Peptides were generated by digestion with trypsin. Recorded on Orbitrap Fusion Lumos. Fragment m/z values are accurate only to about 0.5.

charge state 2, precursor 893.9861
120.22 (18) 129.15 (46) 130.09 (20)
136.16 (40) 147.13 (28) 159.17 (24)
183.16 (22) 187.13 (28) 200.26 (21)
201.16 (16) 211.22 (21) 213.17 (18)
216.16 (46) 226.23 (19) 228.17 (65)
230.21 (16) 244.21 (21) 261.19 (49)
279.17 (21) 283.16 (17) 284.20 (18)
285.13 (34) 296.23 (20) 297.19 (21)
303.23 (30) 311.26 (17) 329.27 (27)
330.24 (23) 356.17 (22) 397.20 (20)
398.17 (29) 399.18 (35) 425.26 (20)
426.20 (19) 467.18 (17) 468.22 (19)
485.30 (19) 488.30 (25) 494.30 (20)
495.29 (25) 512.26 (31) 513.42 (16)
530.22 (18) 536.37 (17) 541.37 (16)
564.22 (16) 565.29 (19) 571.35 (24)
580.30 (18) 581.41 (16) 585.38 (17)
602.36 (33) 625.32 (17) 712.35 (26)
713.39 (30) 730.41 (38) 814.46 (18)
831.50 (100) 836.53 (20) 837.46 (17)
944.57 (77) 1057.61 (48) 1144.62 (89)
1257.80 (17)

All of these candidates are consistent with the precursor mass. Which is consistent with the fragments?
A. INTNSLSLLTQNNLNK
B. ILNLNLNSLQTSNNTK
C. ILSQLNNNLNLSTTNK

INTNSLSLLTQNNLNK, option A. Matching the b and y ions to the spectrum gives 14 for A, 2 for B and 3 for C.

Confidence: 0.99
Matched peaks:
mz,ion
129.15,y1-H2O
147.13,y1
200.26,a2
211.22,b2-NH3
228.17,b2
244.21,y2-NH3
261.19,y2
311.26,b3-H2O
329.27,b3
356.17,y3-H2O
425.26,b4-H2O
488.30,y4
512.26,b5-H2O
530.22,b5
585.38,y5-NH3
602.36,y5
625.32,b6-H2O
712.35,b7-H2O
713.39,b7-NH3 or y6-NH3
730.41,y6 or b7
814.46,y7-NH3
831.50,y7
944.57,y8
1057.61,y9
1144.62,y10
1257.80,y11